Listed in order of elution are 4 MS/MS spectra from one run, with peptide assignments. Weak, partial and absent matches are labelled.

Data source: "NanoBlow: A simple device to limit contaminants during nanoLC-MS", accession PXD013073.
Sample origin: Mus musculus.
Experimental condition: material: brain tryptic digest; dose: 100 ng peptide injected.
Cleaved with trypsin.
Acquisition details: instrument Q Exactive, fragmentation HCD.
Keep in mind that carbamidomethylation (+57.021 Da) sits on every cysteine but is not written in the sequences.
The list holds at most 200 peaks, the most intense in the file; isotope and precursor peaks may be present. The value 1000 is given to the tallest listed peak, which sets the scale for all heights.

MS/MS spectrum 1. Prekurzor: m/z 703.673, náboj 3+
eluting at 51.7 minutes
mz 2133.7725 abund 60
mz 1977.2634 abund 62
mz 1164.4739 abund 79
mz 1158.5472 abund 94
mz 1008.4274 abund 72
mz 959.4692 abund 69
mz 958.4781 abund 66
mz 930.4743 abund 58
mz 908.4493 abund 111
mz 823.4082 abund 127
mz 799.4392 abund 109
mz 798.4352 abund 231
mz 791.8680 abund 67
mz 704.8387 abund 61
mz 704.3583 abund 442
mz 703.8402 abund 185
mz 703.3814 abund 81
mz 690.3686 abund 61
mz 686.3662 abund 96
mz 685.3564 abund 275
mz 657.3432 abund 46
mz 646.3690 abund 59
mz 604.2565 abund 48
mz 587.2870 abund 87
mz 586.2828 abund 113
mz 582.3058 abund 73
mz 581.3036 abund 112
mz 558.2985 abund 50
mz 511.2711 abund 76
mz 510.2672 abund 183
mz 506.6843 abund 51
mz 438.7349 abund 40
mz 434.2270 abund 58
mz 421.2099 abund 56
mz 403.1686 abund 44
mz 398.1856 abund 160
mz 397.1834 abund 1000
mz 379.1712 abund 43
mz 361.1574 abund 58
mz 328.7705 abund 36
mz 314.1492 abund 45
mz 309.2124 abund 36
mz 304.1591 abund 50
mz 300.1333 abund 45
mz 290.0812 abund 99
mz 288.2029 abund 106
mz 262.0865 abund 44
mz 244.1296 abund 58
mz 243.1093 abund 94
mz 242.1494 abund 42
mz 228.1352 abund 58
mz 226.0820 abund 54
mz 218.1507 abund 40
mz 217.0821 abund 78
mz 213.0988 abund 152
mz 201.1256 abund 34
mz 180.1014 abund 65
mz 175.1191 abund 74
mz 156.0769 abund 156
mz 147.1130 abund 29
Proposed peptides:
- KDDGGIVICEAQNQALPSGH: 99%
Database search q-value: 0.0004
Organism: Mus musculus
Neutral mass: 2107.997 Da
Order taken from the database: K1-D2, D3-I6, E10-A11, N13-Q14
Fragment assignments:
156.0769,y1
213.0988,y2
228.1352,int GGI
243.1093,int QN
244.1296,b2
262.0865,int CE-CO
290.0812,int CE
300.1333,y3
379.1712,y4-H2O
397.1834,y4
398.1856,y4 isotope
510.2672,y5
511.2711,y5 isotope
581.3036,y6
582.3058,y6 isotope
586.2828,b6
587.2870,b6 isotope
685.3564,b7
686.3662,b7 isotope
791.8680,b15-NH3++
798.4352,b8
799.4392,b8 isotope
823.4082,y8
930.4743,a9
958.4781,b9
1158.5472,b11

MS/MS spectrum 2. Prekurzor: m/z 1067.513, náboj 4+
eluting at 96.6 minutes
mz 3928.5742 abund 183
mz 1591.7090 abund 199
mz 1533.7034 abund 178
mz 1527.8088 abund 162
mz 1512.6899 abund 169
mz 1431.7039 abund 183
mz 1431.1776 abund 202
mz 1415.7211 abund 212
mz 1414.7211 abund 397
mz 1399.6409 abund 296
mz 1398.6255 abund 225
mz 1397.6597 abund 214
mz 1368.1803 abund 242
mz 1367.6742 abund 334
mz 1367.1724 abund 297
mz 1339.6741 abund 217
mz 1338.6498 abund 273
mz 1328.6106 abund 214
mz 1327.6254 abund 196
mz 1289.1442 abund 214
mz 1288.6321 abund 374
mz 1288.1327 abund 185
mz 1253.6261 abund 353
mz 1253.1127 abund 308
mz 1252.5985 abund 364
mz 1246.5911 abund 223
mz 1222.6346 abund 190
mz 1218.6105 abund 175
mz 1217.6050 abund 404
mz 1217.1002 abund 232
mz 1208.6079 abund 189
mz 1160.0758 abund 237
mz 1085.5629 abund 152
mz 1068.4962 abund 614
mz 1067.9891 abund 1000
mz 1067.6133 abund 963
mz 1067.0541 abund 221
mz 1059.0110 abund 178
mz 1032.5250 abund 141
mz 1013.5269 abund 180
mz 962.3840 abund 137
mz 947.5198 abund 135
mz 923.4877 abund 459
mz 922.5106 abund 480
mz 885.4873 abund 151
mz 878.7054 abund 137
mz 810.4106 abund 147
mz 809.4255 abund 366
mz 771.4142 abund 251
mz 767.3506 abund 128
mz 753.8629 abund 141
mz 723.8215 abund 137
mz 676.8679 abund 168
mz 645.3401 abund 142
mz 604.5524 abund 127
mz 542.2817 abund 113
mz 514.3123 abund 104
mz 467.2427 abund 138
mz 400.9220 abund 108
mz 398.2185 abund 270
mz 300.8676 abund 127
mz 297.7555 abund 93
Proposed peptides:
- IHFISPNIYCCGAGTAADTDMTTQLISSNLELHSLTTGR with an M+1 precursor: 80%
- another sequence or form: 20%
Neutral mass: 4266.023 Da (M+1 peak)
Fragment assignments:
398.2185,b3
767.3506,b13++
771.4142,y7
809.4255,b7
922.5106,b8
1013.5269,y9
1085.5629,b9
1208.6079,y22-NH3++
1217.1002,y22++
1217.6050,y22++ isotope
1222.6346,y11-H2O
1252.5985,y23++
1288.1327,y24++
1288.6321,y24++ isotope
1289.1442,y24++ 2nd isotope
1338.6498,y25++
1367.1724,y26++
1367.6742,y26++ isotope
1368.1803,y26++ 2nd isotope
1414.7211,y13
1415.7211,y13 isotope
1431.1776,y28++
1527.8088,y14
1533.7034,b13

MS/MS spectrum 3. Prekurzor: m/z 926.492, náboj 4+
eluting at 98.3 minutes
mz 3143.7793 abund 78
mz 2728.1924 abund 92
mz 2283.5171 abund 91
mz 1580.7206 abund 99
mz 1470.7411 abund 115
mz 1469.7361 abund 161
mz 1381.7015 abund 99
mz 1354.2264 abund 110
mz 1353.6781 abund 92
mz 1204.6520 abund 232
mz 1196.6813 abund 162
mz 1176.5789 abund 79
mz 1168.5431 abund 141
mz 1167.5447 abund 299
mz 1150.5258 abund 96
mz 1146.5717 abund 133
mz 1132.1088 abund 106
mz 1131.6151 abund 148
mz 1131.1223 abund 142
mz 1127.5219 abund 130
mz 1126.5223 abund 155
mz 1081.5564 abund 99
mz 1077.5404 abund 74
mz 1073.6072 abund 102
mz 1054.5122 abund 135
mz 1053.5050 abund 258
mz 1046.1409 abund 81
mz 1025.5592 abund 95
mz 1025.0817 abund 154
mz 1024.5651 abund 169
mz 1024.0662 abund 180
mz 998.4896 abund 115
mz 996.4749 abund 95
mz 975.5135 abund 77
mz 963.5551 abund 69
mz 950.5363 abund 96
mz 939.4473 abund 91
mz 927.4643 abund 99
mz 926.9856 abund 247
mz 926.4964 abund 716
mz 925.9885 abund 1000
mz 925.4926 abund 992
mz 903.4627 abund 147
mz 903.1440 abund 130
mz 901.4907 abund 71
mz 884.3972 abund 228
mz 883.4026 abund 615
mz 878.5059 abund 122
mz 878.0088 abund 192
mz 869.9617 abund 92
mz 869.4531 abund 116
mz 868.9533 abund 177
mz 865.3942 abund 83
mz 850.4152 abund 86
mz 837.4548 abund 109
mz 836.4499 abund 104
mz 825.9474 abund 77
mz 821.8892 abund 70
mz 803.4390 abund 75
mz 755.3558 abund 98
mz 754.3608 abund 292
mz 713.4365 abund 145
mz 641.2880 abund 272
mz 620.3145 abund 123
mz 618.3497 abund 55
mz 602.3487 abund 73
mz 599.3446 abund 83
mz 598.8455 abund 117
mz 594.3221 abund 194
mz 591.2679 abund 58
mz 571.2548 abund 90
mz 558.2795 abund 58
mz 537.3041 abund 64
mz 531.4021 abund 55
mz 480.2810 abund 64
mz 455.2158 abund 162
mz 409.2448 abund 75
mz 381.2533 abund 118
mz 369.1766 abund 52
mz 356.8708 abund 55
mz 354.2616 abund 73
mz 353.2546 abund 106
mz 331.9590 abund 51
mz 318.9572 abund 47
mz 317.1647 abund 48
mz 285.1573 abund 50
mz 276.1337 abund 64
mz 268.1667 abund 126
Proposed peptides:
- LNKPFLFDTKPLIVQYEVN(+0.98)FQNGIECGGAYVK: 95%
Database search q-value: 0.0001
Organism: Mus musculus
Neutral mass: 3701.939 Da
Order taken from the database: L1-L6, F7-D8, T9-K10, P11-Q15, Y16-E17, Y30-K32
Fragment assignments:
276.1337,int FQ
285.1573,int NGI
409.2448,y3
480.2810,y4
537.3041,y5
594.3221,y6
713.4365,b6
754.3608,y7
803.4390,b20+++
865.3942,y8-H2O
878.0088,b15++
878.5059,b15++ isotope
883.4026,y8
903.1440,b23+++
950.5363,b16-H2O++
975.5135,b8
996.4749,y9
1024.0662,b17++
1024.5651,b17++ isotope
1053.5050,y10
1054.5122,y10 isotope
1073.6072,b18++
1131.1223,b19++
1131.6151,b19++ isotope
1132.1088,b19++ 2nd isotope
1150.5258,y11-NH3
1167.5447,y11
1168.5431,y11 isotope
1204.6520,b10
1354.2264,b23++

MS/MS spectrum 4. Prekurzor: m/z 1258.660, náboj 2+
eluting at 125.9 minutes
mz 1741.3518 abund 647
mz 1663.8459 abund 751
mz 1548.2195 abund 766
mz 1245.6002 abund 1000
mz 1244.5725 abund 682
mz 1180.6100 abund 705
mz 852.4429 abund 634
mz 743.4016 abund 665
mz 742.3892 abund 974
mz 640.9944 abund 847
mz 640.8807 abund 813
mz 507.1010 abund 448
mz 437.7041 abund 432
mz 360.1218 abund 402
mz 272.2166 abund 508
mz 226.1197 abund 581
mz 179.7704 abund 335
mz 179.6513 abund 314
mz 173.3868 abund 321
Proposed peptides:
- LSGTGSAGATIRLYIDSYEKDVAK with an M+1 precursor: 25%
- another sequence or form: 75%
Neutral mass: 2515.305 Da (M+1 peak)
Fragment assignments:
852.4429,y7
1663.8459,b17